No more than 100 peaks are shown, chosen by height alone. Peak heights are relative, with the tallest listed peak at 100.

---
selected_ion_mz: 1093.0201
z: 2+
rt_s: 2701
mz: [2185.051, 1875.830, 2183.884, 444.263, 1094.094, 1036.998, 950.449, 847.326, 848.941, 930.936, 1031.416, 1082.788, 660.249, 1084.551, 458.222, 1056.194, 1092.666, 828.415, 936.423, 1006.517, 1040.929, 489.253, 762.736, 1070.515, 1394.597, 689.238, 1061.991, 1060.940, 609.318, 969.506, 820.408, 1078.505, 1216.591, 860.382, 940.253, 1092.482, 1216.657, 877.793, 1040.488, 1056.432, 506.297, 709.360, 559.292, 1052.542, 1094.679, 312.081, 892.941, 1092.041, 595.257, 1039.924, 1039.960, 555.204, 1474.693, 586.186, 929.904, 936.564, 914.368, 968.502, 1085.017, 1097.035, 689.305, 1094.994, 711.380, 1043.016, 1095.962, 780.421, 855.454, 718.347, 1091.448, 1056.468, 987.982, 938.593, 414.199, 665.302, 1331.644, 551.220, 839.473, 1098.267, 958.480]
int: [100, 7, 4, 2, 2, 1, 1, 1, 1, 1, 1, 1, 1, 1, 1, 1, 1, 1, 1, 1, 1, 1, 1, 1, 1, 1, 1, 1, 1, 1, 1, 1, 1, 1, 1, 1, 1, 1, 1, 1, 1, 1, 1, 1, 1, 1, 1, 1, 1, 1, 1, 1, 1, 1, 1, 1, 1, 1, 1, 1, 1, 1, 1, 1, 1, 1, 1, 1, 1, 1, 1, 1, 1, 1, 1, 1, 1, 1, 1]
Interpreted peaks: 1875.830 y17, 444.263 y4, 820.408 y7, 1216.591 y11, 559.292 y5, 929.904 y17-NH3 2+, 1331.644 y12
Best match: LPVPEGC[Carbamidomethyl]TDPVAENFDPTAR, probability 50% / other, probability 50%

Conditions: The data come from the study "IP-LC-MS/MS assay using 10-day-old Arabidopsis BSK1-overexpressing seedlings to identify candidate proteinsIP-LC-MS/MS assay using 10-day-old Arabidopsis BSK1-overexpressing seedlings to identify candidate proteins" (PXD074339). Derived from Arabidopsis thaliana. Recorded for this sample: material: seedlings; time: 10 days; extract: anti-GFP immunoprecipitation. enzyme=trypsin. Precursors were fragmented using CID; instrument: timsTOF Pro.